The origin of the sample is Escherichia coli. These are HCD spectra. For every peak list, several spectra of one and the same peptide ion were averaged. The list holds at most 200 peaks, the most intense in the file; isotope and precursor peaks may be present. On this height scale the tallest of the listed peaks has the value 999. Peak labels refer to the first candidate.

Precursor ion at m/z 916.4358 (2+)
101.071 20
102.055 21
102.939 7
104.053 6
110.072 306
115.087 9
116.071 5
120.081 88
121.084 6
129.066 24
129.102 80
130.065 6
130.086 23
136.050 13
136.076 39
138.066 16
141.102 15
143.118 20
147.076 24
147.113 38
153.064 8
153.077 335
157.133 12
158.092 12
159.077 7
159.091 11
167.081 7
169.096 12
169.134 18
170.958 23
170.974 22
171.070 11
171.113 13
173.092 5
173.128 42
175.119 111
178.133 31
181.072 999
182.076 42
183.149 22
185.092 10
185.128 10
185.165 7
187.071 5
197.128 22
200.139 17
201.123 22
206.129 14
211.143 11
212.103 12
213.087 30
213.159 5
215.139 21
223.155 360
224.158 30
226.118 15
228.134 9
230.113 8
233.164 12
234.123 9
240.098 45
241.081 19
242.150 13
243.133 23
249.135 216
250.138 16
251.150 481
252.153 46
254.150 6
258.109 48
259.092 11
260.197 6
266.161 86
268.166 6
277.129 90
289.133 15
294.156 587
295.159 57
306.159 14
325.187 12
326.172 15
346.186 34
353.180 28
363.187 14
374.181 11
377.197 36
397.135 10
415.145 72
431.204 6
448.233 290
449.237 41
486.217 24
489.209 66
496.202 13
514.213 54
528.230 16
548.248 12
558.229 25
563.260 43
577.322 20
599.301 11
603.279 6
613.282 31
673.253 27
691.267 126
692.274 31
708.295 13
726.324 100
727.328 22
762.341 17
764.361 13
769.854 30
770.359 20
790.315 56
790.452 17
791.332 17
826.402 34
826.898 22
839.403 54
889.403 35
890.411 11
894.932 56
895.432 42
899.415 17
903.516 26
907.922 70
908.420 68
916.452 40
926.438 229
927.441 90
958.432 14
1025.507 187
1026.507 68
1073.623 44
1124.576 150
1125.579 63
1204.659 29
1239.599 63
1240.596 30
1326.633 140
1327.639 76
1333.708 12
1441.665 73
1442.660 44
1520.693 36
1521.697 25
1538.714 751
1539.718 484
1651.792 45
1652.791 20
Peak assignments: M immonium = 104.053, H immonium = 110.072, Y immonium = 136.076, a1 = 153.077, y1-17 = 158.092, internal DA-28 = 159.077, internal SI-28 = 173.128, y1 = 175.119, b1 = 181.072, b1 M+1 = 182.076, internal LP-28 = 183.149, internal PD-28 = 185.092, internal DA = 187.071, internal SI = 201.123, internal LP = 211.143, internal PD = 213.087, internal DAA = 258.109, a2 = 266.161, y2-17 = 289.133, b2 = 294.156, b2 M+1 = 295.159, y2 = 306.159, internal LPD = 326.172, y3 = 377.197, internal PDSD = 415.145, y4-17 = 431.204, y4 = 448.233, y4 M+1 = 449.237, internal PDSDV = 514.213, y5 = 563.260, internal PDSDVV = 613.282, b6 = 708.295, y6 = 726.324, y6 M+1 = 727.328, y14^2 = 769.854, y14^2 M+1 = 770.359, y15^2 = 826.402, y15^2 M+1 = 826.898, y7 = 839.403, p-17^2 = 907.922, p-17^2 M+1 = 908.420, y8 = 926.438, y8 M+1 = 927.441, y9 = 1025.507, y9 M+1 = 1026.507, y10 = 1124.576, y10 M+1 = 1125.579, y11 = 1239.599, y11 M+1 = 1240.596, y12 = 1326.633, y12 M+1 = 1327.639, y13 = 1441.665, y13 M+1 = 1442.660, y14-18 = 1520.693, y14-18 M+1 = 1521.697, y14 = 1538.714, y14 M+1 = 1539.718, y15 = 1651.792, y15 M+1 = 1652.791
Interpretation: [+43.0058]-HLPDSDVVSIYDAAMR
Certainty: very strong, 99%
Monoisotopic mass: 1830.8570 Da | Intensity explained: 68% | Bonds covered: 15 of 15 | Protein: Aconitate hydratase A (acnA, P25516) | Species: Escherichia coli